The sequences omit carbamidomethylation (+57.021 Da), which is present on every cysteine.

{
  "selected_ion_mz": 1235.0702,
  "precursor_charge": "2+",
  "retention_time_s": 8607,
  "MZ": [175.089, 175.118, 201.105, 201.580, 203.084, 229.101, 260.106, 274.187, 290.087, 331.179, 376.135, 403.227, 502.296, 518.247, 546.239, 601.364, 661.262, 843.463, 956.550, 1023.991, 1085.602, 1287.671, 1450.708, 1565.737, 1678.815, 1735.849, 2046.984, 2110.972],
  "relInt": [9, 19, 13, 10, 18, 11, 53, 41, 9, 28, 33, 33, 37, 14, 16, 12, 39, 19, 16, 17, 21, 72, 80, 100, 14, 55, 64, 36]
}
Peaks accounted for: {"175.118": "y1", "274.187": "y2", "403.227": "y3", "502.296": "y4", "601.364": "y5", "843.463": "y7", "956.550": "y8", "1450.708": "y12", "1565.737": "y13", "1678.815": "y14", "1735.849": "y15", "2110.972": "y18", "203.084": "b2", "260.106": "b3", "2046.984": "y18-CH4SO", "175.089": "a2", "201.105": "int PM-CO", "229.101": "int PM", "376.135": "int PMM(ox)", "546.239": "int PMM(ox)GL", "661.262": "int PMM(ox)GLD"}
Putative peptide: AMGVPMM(ox)GLDYSDEINQVVEVR (confidence 45%); AMGVPM(ox)MGLDYSDEINQVVEVR (confidence 45%)
The doubt is over which residue is modified.
Observed mass: 2468.126 Da

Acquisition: Cleaved with trypsin. Source instrument: Q Exactive Plus.